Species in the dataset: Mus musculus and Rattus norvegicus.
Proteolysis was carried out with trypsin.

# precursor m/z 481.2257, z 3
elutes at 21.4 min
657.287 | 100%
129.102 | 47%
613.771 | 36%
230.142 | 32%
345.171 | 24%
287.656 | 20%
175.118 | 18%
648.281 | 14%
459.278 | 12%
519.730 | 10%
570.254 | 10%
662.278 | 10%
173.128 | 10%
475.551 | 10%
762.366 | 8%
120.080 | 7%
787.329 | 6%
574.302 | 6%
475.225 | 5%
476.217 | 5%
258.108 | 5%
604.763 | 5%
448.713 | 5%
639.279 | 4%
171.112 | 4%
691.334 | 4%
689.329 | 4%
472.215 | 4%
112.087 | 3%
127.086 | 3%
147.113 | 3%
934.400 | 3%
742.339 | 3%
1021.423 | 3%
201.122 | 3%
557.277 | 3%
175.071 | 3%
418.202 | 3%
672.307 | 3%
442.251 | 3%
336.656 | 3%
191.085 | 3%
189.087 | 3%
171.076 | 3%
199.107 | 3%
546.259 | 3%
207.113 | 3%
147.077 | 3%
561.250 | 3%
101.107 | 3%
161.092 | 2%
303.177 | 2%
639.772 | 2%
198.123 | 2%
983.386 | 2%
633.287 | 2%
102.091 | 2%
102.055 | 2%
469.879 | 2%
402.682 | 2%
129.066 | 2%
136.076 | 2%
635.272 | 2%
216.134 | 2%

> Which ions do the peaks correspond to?
175.118 (y1), 459.278 (y4), 230.142 (y4++), 574.302 (y5), 287.656 (y5++), 689.329 (y6), 345.171 (y6++), 402.682 (y7++), 476.217 (y8++), 519.730 (y9++), 570.254 (y10++), 613.771 (y11++), 657.287 (y12++), 216.134 (b2), 983.386 (b9), 442.251 (y4-NH3), 557.277 (y5-NH3), 672.307 (y6-NH3), 336.656 (y6-NH3++), 787.329 (y7-NH3), 934.400 (y8-NH3), 1021.423 (y9-NH3), 561.250 (y10-H2O++), 604.763 (y11-H2O++), 648.281 (y12-H2O++), 198.123 (b2-H2O), 199.107 (b2-NH3), 101.107 (a1), 475.225 (precursor-H2O+++), 475.551 (precursor-NH3+++), 129.066 (int. AG), 147.077 (int. SS-CO), 161.092 (int. ST-CO), 171.076 (int. ST-H2O), 175.071 (int. SS), 189.087 (int. ST), 112.087 (R-NH3 immonium), 120.080 (F immonium)

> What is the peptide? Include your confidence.
KSSTSFDDDAGRR (confident)

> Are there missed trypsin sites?
2 found, after K1 and R12.